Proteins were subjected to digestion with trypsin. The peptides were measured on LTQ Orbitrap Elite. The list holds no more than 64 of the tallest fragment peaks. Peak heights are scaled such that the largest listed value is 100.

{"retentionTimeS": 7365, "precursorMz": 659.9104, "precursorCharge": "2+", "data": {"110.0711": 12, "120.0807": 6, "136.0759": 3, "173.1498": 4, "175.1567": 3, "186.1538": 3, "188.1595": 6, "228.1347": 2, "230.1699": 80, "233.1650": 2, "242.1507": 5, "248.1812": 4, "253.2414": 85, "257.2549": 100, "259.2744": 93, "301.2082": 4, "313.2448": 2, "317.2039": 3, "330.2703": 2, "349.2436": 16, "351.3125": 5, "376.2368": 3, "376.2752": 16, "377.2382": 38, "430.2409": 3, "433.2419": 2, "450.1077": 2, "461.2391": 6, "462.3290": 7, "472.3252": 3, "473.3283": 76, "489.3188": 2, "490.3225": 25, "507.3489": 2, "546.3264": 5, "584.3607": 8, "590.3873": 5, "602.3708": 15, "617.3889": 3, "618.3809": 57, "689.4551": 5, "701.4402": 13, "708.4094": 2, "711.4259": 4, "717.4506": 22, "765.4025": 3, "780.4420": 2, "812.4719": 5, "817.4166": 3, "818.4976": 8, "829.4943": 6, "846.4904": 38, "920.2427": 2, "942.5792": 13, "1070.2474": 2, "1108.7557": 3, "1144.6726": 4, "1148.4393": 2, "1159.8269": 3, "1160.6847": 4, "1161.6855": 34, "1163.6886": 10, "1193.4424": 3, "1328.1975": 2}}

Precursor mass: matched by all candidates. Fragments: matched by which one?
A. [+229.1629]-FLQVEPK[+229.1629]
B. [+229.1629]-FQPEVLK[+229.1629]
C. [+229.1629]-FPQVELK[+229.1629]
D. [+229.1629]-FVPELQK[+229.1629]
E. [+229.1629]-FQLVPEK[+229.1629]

Best fit: A

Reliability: 99%
Assigned peaks: 120.0807 = imm F | 230.1699 = cleaved tag | 349.2436 = a1 | 376.2752 = y1 | 377.2382 = b1 | 462.3290 = a2 | 473.3283 = y2 | 490.3225 = b2 | 584.3607 = y3-H2O | 590.3873 = a3 | 602.3708 = y3 | 618.3809 = b3 | 689.4551 = a4 | 701.4402 = y4 | 717.4506 = b4 | 812.4719 = y5-NH3 | 818.4976 = a5 | 829.4943 = y5 | 846.4904 = b5 | 942.5792 = y6